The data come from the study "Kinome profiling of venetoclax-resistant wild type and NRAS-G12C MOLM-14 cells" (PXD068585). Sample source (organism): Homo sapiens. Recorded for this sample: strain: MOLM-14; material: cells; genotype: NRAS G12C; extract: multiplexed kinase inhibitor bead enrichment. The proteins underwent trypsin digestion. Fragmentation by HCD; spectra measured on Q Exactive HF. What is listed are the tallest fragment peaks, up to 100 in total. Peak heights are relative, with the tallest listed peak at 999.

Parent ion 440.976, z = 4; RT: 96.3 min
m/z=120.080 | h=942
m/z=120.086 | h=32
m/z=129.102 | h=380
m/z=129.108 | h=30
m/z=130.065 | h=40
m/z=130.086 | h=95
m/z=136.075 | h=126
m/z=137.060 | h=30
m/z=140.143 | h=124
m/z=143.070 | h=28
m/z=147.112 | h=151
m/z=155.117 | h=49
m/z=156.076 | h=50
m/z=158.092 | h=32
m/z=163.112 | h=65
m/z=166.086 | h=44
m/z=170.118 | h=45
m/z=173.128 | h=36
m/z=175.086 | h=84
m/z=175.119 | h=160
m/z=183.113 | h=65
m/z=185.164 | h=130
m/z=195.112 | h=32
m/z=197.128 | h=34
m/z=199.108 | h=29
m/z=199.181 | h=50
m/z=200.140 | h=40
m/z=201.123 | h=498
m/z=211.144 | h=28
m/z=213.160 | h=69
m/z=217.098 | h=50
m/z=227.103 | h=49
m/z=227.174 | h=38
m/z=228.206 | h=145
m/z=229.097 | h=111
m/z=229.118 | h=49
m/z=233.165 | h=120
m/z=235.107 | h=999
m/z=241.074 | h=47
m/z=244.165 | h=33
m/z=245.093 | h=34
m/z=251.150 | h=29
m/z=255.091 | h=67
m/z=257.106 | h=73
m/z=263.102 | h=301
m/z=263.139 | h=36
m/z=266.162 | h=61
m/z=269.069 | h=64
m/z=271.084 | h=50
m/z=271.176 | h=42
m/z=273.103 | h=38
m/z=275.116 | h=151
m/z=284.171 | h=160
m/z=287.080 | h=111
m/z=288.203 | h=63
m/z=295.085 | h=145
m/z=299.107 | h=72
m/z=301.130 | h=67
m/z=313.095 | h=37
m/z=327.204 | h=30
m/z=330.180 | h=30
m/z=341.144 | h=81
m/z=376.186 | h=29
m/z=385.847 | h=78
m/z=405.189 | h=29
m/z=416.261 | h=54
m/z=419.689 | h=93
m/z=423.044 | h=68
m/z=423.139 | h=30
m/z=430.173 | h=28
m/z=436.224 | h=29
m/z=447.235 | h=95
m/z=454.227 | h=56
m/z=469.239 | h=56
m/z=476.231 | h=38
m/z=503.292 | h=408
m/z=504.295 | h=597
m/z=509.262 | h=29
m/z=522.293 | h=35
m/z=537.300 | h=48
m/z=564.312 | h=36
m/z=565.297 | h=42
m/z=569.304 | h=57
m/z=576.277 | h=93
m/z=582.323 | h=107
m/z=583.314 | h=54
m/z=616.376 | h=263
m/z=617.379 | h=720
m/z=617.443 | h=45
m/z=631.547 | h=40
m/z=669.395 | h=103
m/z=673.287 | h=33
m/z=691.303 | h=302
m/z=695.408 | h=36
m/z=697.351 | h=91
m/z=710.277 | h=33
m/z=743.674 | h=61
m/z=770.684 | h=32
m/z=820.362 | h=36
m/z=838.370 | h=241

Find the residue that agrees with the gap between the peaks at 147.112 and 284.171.
Observed difference: 137.059. Matching residue: histidine (H). Residue mass: 137.059.

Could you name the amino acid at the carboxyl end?
Lysine (K)

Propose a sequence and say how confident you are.
DLKPENLLFDEYHK
Conf.: very high, 99%

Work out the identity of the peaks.
120.080 -> F immonium | 201.123 -> a2 | 129.102 -> y1-H2O | 691.303 -> y5 | 838.370 -> y6 | 284.171 -> y2 | 147.112 -> y1 | 136.075 -> Y immonium | 130.086 -> y1-NH3 | 447.235 -> y3 | 419.689 -> y6^2 | 576.277 -> y4 | 697.351 -> b6 | 341.144 -> int. PEN | 266.162 -> y2-H2O | 469.239 -> int. KPEN | 454.227 -> int. PENL | 229.118 -> b2 | 565.297 -> b5-H2O | 476.231 -> y7^2 | 820.362 -> y6-H2O | 673.287 -> y5-H2O | 376.186 -> int. LFD | 430.173 -> int. EYH

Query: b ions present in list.
b2 and b6.

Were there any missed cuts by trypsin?
Count: 0.